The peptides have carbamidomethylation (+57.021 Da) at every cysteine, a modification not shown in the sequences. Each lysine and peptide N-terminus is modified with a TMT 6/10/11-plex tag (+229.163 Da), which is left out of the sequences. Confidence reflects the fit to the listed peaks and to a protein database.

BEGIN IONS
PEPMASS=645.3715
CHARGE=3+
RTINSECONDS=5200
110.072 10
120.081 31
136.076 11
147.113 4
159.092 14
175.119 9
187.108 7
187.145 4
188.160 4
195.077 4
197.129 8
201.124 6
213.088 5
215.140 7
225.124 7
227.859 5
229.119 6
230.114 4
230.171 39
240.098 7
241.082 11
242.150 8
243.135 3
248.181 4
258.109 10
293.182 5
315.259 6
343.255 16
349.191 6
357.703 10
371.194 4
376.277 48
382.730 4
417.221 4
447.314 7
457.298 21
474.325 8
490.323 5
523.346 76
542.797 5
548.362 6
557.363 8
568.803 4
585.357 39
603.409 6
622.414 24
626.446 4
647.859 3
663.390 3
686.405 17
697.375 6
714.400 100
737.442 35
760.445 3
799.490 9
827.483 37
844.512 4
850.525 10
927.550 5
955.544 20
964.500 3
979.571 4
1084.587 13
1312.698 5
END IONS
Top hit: LNQELQELDVFK
Posterior probability: 99%
Theoretical neutral mass: 1933.0926 Da
Precursor mass error: +0.0 ppm
Share of listed intensity explained: 77%
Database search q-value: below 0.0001
From protein: Probable maleylacetoacetate isomerase 1 (GstZ1, Q9VHD3)
Residues: 218-229
Organism: Drosophila melanogaster
Neutral mass: 1933.093 Da
Order taken from the database: none
Fragment matches: b(4) (714.400); y(2) (523.346); y(1) (376.277); whole tag (230.171); b(3) (585.357); b(5) (827.483); y(4) (737.442); Imm-F (120.081); y(3) (622.414); b(2) (457.298); b(6) (955.544); a(4) (686.405); b(1) (343.255); b(7) (1084.587); y(5) (850.525); internal-QE (258.109); a(5) (799.490); a(3) (557.363); internal-LQ (242.150); internal-EL-CO (215.140); internal-EL-H2O (225.124); internal-QE-H2O (240.098); a(1) (315.259); internal-LD (229.119); internal-LD-CO (201.124); b(4)-NH3 (697.375); a(6) (927.550); b(9) (1312.698); internal-QE-CO (230.114); internal-QEL (371.194); y(6) (979.571); internal-EL (243.135)

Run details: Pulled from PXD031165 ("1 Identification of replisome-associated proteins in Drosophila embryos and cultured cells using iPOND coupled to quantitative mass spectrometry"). The biological material was derived from Drosophila melanogaster. The sample: extract: iPOND streptavidin pull-down of EdU-labelled nascent chromatin; multiplexed conditions: EdU pulse and thymidine chase replicates. The protease here was trypsin. Fragmentation technique: HCD.